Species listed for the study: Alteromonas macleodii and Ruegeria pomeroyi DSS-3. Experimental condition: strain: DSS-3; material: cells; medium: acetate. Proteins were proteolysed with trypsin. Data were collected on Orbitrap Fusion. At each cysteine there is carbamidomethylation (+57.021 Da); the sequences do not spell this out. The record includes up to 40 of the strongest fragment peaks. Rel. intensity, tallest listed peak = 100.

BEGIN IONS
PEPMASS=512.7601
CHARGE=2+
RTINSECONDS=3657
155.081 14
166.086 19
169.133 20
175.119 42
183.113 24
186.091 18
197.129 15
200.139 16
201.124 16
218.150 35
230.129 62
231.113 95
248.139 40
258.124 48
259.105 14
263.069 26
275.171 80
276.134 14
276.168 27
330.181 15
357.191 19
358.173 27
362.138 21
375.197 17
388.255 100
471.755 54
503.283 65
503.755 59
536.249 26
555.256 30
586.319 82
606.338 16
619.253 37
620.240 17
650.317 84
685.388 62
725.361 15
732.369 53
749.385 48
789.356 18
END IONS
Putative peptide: QFVM(ox)DLGAK (secure, 99%)
Calculated mass: 1023.5059 Da
Mass error: -0.3 ppm
Share of listed intensity explained: 62%
Cleavages seen: 6 of 8
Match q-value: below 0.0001
Source protein: Crotonyl-CoA reductase (ccrA, Q5LXF6)
Organism: Ruegeria pomeroyi
Observed mass: 1023.506 Da
Fragment assignments: {"388.26": "y4", "650.32": "y6", "586.32": "y6-CH4SO", "275.17": "y3", "503.28": "y5", "685.39": "y7-CH4SO", "503.76": "p-H2O^2+", "749.39": "y7", "258.12": "b2-H2O", "248.14": "a2", "619.25": "b5-H2O", "218.15": "y2", "358.17": "b3-NH3", "263.07": "internal-M(ox)D", "362.14": "internal-VM(ox)D", "357.19": "b3-H2O", "789.36": "b7-H2O", "620.24": "b5-NH3", "201.12": "y2-NH3", "200.14": "y2-H2O", "259.11": "b2-NH3", "276.13": "b2"}